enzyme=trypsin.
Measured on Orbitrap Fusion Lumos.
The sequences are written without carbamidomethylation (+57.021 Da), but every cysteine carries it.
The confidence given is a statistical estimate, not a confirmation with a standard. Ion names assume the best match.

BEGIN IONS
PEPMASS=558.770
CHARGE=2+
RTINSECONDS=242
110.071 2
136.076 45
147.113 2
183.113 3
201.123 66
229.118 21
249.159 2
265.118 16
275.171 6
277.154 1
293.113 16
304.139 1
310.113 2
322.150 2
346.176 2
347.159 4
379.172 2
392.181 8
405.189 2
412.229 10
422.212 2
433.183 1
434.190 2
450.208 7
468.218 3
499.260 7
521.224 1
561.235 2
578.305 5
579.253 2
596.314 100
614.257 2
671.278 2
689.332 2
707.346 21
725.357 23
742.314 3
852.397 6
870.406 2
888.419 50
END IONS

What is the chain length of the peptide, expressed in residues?
The peptide is 10 residues long.

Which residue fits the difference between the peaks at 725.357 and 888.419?
The observed gap, 163.062, agrees with the residue mass of tyrosine (Y), 163.063.

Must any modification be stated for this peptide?
Negative.

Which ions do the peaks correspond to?
mz,ion
147.113,y1
275.171,y3
412.229,y4
499.260,y5
596.314,y6
725.357,y7
888.419,y8
229.118,b2
392.181,b3
521.224,b4
578.305,y6-H2O
707.346,y7-H2O
870.406,y8-H2O
201.123,a2
249.159,int LY-CO
265.118,int YE-CO
277.154,int LY
293.113,int YE
304.139,int PSH-H2O
322.150,int PSH
379.172,int PSHG
450.208,int PSHGA
110.071,Imm-H
136.076,Imm-Y

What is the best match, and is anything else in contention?
DLYEPSHGAK
Reliability: 0.99

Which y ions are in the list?
y1, y3, y4, y5, y6, y7 and y8.